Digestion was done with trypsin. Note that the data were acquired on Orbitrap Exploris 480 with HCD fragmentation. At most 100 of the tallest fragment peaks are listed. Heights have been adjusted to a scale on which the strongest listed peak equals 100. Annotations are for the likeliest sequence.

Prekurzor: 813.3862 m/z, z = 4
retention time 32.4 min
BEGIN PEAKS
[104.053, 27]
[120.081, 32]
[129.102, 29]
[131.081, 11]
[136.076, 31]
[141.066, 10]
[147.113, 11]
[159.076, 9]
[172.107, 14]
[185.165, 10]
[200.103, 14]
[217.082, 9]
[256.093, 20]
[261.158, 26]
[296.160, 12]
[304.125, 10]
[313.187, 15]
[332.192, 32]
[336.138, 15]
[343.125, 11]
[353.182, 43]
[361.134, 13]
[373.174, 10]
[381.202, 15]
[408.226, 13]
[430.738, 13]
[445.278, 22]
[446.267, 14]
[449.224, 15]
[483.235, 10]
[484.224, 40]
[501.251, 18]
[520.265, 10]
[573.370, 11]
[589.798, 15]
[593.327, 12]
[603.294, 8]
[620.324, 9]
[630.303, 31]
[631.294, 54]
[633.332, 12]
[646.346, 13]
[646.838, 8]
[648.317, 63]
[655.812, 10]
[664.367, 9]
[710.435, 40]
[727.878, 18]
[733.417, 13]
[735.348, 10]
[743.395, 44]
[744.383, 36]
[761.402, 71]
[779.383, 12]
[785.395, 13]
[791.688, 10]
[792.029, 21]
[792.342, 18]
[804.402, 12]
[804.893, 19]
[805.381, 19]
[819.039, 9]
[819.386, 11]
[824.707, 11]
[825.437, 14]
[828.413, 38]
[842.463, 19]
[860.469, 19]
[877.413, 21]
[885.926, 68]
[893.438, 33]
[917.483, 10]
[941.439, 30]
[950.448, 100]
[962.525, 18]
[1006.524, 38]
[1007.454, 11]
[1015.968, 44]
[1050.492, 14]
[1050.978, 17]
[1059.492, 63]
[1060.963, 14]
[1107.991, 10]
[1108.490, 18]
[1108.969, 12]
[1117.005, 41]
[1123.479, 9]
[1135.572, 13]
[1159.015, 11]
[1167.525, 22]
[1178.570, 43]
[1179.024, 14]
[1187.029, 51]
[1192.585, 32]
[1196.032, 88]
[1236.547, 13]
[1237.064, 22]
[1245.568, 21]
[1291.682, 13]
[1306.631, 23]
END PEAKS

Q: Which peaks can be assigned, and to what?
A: 104.053 [M immonium] | 120.081 [F immonium] | 129.102 [y1-18] | 131.081 [y2(2+)] | 136.076 [Y immonium] | 147.113 [y1] | 172.107 [a2] | 200.103 [b2] | 217.082 [TD internal] | 261.158 [y2] | 296.160 [b3-17] | 313.187 [b3] | 332.192 [y3] | 336.138 [GMF internal] | 353.182 [b4-17] | 361.134 [GTDS internal] | 373.174 [VGTD internal] | 445.278 [y4] | 449.224 [LGMF internal] | 483.235 [b5-18] | 484.224 [b5-17] | 501.251 [b5] | 573.370 [y5] | 589.798 [y10(2+)] | 620.324 [a6] | 630.303 [b6-18] | 631.294 [b6-17] | 646.346 [y11(2+)] | 648.317 [b6] | 710.435 [y6] | 727.878 [y12(2+)] | 743.395 [b7-18] | 744.383 [b7-17] | 761.402 [b7] | 828.413 [y14(2+)] | 842.463 [b8-18] | 860.469 [b8] | 877.413 [y15-17(2+)] | 885.926 [y15(2+)] | 917.483 [b9] | 941.439 [y16-18(2+)] | 950.448 [y16(2+)] | 962.525 [y8] | 1007.454 [y17-17(2+)] | 1015.968 [y17(2+)] | 1050.492 [y18-18(2+)] | 1050.978 [y18-17(2+)] | 1059.492 [y18(2+)] | 1107.991 [y19-18(2+)] | 1108.490 [y19-17(2+)] | 1117.005 [y19(2+)] | 1159.015 [y20-17(2+)] | 1167.525 [y20(2+)] | 1187.029 [y21-18(2+)] | 1196.032 [y21(2+)] | 1236.547 [y22-18(2+)] | 1237.064 [y22-17(2+)] | 1245.568 [y22(2+)] | 1291.682 [y11]

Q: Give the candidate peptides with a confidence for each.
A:
1. QALGMFLVGTDSMEDSNYISEHDHKIANK | 99%
Likely also present: GTYNGELNDAFGELK/2 at m/z 814.38, with 159.076 [b2] | 593.327 [y5] | 664.367 [y6] | 893.438 [y8] | 1006.524 [y9] | 1135.572 [y10] | 1192.585 [y11] | 1306.631 [y12]